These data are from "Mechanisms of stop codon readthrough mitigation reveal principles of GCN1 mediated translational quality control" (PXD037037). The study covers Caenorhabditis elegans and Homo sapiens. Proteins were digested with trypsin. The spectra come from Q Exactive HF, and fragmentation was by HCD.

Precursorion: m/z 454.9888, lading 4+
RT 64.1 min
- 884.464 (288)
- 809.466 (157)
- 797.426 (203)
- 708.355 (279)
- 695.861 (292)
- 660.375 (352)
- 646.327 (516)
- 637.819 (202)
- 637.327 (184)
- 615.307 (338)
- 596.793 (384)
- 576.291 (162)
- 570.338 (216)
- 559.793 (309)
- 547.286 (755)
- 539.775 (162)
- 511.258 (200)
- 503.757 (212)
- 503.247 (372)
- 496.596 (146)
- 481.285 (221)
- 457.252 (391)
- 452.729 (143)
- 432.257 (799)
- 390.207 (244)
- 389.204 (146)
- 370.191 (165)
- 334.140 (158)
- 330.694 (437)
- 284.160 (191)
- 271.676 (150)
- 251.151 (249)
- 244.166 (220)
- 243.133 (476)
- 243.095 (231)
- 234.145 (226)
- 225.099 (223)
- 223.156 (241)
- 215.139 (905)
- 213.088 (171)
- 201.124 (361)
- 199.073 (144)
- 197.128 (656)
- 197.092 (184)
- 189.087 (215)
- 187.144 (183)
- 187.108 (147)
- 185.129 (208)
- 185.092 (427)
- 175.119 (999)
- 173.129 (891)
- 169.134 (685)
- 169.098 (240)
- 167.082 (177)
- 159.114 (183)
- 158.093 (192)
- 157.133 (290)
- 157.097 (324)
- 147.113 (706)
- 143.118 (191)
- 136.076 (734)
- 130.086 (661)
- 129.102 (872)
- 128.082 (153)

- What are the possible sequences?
  IESPVVNGHSHIN[Deamidated]GSLR (very high, 99%)

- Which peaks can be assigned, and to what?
  158.093 [y1-NH3] | 175.119 [y1] | 215.139 [a2] | 243.133 [b2] | 284.160 [internal SPV] | 330.694 [y6++] | 390.207 [y7-H2O++] | 432.257 [y4] | 496.596 [y14+++] | 511.258 [y9++] | 539.775 [y10++] | 547.286 [y5] | 596.793 [y11++] | 637.327 [y12-H2O++] | 637.819 [y12-NH3++] | 646.327 [y12++] | 660.375 [y6] | 695.861 [y13++] | 797.426 [y7] | 884.464 [y8]

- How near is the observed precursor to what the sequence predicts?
  A theoretical m/z of 454.9880 puts the error at +1.8 ppm.